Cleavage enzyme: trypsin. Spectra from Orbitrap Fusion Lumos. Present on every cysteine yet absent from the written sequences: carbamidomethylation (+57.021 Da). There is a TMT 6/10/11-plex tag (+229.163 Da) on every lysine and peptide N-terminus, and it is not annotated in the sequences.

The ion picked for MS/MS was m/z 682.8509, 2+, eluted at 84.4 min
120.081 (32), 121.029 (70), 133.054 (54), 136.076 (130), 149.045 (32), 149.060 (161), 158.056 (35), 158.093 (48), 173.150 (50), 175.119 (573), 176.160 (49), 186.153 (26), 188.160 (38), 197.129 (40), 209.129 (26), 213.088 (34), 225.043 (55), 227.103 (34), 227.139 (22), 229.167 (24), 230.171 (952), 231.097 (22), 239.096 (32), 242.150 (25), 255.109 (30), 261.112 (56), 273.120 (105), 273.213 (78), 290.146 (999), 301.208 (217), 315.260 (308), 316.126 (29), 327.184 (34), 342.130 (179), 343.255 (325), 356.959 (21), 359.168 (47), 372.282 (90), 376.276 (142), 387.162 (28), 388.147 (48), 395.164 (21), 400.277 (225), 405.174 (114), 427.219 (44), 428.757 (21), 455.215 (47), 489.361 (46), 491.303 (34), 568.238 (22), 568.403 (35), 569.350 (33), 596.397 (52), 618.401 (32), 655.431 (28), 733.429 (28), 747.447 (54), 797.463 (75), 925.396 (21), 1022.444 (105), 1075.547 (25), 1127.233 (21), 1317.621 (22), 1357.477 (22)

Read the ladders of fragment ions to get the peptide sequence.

Precursor (2+) at m/z 682.8509: neutral mass 1363.687 Da.

We read the y series from the C-terminus, starting from water plus a proton (19.018):
y1 175.119: +156.101 = R
y2 290.146: +115.027 = D
y3 405.174: +115.028 = tentatively D
y4 568.238: +163.064 = Y
y ion 925.396: +357.158 = a gap, not read here
y ion 1022.444: +97.048 = P
End of the y ladder to MH+: 342.25 = L/I with the terminal +229.16

Reading the b ions from the N-terminus, with a proton (1.007) as the start:
b1 343.255: +342.248 = L/I with the terminal +229.16
b3 569.350: +226.095 = tentatively E + P, order unknown
b5 797.463: +228.113 = tentatively D + L/I, or E + V, or M + P, order unknown
b7 1075.547: +278.084 = tentatively D + Y, or M + M(+15.99), order unknown
Delta mass, final b ion to full peptide (MH+ minus water): 271.14 = tentatively D + R, order unknown

b 569.350 plus y 925.396 differs from the neutral mass plus two protons by 129.04 = E

From these steps alone: LPE[gap 228.113]Y[gap 115.028]DR. Leu and Ile weigh the same, so both are written L.

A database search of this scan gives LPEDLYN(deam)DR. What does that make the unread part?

- DL: calculated 228.111, observed 228.113
- N(deam): calculated 115.027, observed 115.028
Whole peptide: calculated 1363.682 Da, measured 1363.687.

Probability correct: 99%
Annotation: 175.12 [y1 +R] | 290.15 [y2 +D] | 405.17 [y3 +N(deam)] | 568.24 [y4 +Y] | 925.40 [y7 +EDL] | 1022.44 [y8 +P] | 343.26 [b1 +L] | 569.35 [b3 +PE] | 797.46 [b5 +DL] | 1075.55 [b7 +YN(deam)] | 158.09 [y1-NH3] | 273.12 [y2-NH3] | 387.16 [y3-H2O] | 388.15 [y3-NH3] | 315.26 [a1] | 227.10 [int(PE)] | 342.13 [int(PED)] | 455.22 [int(PEDL)] | 136.08 [imm. Y] | 230.17 [intact tag]